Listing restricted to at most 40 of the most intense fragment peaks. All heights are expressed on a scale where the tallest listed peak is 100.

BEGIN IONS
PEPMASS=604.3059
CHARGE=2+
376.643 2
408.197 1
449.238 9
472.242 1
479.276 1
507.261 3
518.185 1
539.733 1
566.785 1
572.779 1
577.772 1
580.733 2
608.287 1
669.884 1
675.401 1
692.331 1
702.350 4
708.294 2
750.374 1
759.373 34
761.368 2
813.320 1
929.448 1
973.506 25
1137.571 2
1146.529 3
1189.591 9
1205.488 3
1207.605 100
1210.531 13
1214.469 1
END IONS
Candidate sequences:
1) AYK[hydroxyisobutyryl]GGDQQVR, uncertain
Measured neutral mass: 1206.597 Da
Peak assignments: b(3) (449.24), y(6) (702.35), y(7) (759.37), y(8) (973.51), parent (1207.61)

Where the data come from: The analysed material came from Mus musculus. The sample: material: kidney. Proteins were digested with trypsin. Instrument = timsTOF Pro. Processing: isotope clusters collapsed and converted to charge 1; other peaks left as measured.